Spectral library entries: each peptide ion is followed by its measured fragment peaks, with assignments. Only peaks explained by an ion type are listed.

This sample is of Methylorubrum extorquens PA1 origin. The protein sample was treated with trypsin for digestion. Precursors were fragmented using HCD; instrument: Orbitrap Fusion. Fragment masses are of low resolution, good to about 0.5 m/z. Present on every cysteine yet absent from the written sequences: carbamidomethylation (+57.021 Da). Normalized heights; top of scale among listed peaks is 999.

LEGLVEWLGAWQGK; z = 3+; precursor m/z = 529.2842
130.13(179) = y1-NH3,
159.05(389) = immonium W,
187.19(95) = y2-NH3,
204.13(96) = y2,
215.24(79) = a2,
272.20(155) = a3,
332.27(102) = y3,
512.29(79) = b5,
518.41(221) = y4,
589.40(146) = y5,
646.45(999) = y6,
647.54(216) = y6 iso1,
759.45(134) = y7,
827.50(136) = b7
Estimated probability: 0.99

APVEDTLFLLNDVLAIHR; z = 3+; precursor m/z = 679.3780
120.23(224) = immonium F,
141.21(299) = a2,
169.15(344) = b2,
175.06(360) = y1,
312.28(275) = y2,
425.47(459) = y3,
426.37(178) = y3 iso1,
469.39(183) = y8 2+ or y12-H2O 3+,
493.91(257) = b9 2+,
496.40(534) = y4,
609.50(999) = y5,
610.42(351) = y5 iso1,
708.57(315) = y6,
823.57(182) = y7,
873.48(273) = b8,
937.68(743) = y8,
938.82(274) = y8 iso1,
1050.70(338) = y9
Estimated probability: 0.99

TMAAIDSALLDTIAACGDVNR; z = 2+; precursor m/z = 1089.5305
157.04(250) = y1-H2O,
175.16(255) = y1,
289.15(251) = y2,
303.97(441) = b3,
357.25(310) = b4-H2O,
371.13(251) = y3-NH3,
388.18(408) = y3,
470.37(290) = b5-H2O,
488.09(255) = b5,
560.16(369) = y5,
720.19(341) = y6,
791.53(470) = y7,
862.51(999) = y8,
863.41(483) = y8 iso1
Estimated probability: 0.99

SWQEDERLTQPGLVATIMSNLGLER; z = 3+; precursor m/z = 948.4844
175.13(291) = y1,
274.16(277) = b2,
474.27(286) = y4,
637.42(301) = b10 2+,
701.48(276) = y6,
705.43(325) = b12-H2O 2+,
771.26(616) = b13 2+,
786.29(225) = y15 2+,
788.46(472) = y7,
856.01(228) = b15 2+,
919.49(999) = y8,
920.48(491) = y8 iso1,
1032.64(600) = y9,
1133.63(230) = y10,
1204.68(231) = y11,
1273.73(665) = b10,
1274.57(518) = b10 iso1,
1303.73(277) = y12
Estimated probability: 0.99

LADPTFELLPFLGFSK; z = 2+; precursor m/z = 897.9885
157.19(65) = a2,
185.14(109) = b2,
234.14(116) = y2,
300.13(127) = b3,
438.13(198) = y4,
439.16(59) = y4 iso1,
551.22(101) = y5,
645.18(65) = b6,
748.56(318) = y13 2+,
774.40(102) = b7,
778.48(65) = y7-NH3,
795.54(999) = y7,
796.53(86) = y7 iso1,
887.47(100) = b8,
908.60(346) = y8,
909.65(67) = y8 iso1,
1021.68(243) = y9,
1150.76(299) = y10,
1151.79(62) = y10 iso1,
1297.83(210) = y11
Estimated probability: 0.99